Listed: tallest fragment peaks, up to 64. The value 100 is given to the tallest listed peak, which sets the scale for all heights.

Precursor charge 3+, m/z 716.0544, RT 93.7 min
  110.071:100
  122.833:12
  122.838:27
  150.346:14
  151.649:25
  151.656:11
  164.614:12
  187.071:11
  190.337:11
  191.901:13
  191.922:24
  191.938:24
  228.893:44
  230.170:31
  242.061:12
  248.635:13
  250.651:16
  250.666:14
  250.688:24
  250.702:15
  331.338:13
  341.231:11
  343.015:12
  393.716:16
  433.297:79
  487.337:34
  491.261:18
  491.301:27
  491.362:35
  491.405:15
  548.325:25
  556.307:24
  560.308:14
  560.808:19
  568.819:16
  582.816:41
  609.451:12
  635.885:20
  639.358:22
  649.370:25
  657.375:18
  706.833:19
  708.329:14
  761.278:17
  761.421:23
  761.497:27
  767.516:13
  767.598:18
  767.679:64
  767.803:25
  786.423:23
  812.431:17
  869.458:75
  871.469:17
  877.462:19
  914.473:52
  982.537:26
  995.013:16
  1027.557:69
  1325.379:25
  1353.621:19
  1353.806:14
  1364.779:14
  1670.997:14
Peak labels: {"Imm-H": 110.071, "y2": 433.297, "y6": 869.458, "b7": 1027.557, "b6": 914.473, "b8^2+": 582.816, "intact tag": 230.170, "y7": 982.537, "y3": 548.325, "y4": 649.370, "b5": 786.423, "b9^2+": 639.358, "b4": 657.375, "y5": 812.431, "y8^2+": 560.308}
Suggested sequence: (tmt)-EQLGEQLHIGYTN(deam)GK(tmt), 0.99
Calculated monoisotopic mass: 2145.1472 Da | Precursor mass error: -2.7 ppm | Explained intensity: 39% | Source protein: Ribonuclease M5 (rnmV, A0A508YKA9) | Protein positions: 144-158 | Species: Lacticaseibacillus rhamnosus | Observed mass: 2145.141 Da | Order not fixed by the main ion series: E1-G4, G14-K15

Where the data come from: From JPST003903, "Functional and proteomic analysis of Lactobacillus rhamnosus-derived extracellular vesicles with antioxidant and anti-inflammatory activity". The sample material stems from Lacticaseibacillus rhamnosus. Sample details: strain: BS-Pro-8 (KCTC 15876BP); material: bacterial vesicles (extracellular vesicles and cell-derived vesicles, pooled); method: TMT 6-plex, nano-LC C18, Orbitrap Exploris 480; tmt channels: extracellular vesicles and cell-derived vesicles. Digest: trypsin. Peptides were fragmented with HCD.